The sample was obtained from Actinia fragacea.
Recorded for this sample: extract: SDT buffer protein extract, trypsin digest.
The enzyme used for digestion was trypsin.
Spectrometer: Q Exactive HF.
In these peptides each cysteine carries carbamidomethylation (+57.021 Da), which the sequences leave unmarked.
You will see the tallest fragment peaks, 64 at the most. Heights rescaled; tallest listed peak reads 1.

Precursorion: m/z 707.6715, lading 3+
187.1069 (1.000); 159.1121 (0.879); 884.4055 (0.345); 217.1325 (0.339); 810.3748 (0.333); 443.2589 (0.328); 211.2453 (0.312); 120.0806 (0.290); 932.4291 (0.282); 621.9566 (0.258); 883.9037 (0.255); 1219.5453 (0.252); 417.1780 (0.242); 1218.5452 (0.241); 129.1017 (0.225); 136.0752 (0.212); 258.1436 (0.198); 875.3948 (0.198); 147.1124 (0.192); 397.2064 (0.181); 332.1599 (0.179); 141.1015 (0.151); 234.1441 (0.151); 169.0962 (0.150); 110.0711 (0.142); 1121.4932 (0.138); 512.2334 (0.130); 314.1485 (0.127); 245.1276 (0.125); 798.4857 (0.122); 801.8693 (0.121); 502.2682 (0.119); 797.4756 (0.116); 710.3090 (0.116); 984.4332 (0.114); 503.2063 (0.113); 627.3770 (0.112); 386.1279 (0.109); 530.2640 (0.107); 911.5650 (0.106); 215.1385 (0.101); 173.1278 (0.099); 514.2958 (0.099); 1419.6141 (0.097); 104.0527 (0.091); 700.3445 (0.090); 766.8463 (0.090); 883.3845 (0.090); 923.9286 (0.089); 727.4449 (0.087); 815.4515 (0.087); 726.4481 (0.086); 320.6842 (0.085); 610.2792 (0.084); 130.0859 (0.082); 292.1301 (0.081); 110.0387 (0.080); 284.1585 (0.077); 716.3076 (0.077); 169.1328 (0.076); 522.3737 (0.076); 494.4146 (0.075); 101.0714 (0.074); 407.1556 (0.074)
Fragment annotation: 147.1124 [y1 +K], 234.1441 [y2 +S], 397.2064 [y3 +Y], 512.2334 [y4 +D], 883.3845 [y7 +GWQ], 984.4332 [y8 +T], 1121.4932 [y9 +H], 1218.5452 [y10 +P], 1419.6141 [y12 +NS], 710.3090 [y12^2], 766.8463 [y13^2 +I], 810.3748 [y14^2 +S], 883.9037 [y15^2 +F], 932.4291 [y16^2 +P], 621.9566 [y16^3], 187.1069 [b2 +SV], 258.1436 [b3 +A], 502.2682 [b5 +PF], 129.1017 [y1-H2O], 130.0859 [y1-NH3], 801.8693 [y14-NH3^2], 875.3948 [y15-NH3^2], 923.9286 [y16-NH3^2], 169.0962 [b2-H2O], 159.1121 [a2], 217.1325 [internal PF-CO], 245.1276 [internal PF], 314.1485 [internal PFS-H2O], 332.1599 [internal PFS], 407.1556 [internal QDY], 101.0714 [Imm-Q], 110.0711 [Imm-H], 120.0806 [Imm-F], 136.0752 [Imm-Y], 884.4055 [y15^2+i], 1219.5453 [y10+i]
Candidates:
- SVAPFSINSPHTGWQDYSK - 99%
Monoisotopic mass: 2119.9963 Da
Error: -1.7 ppm
Share of listed intensity explained: 71%
Neutral mass: 2119.993 Da
Order not fixed by the main ion series: S1-V2, N8-S9, G13-Q15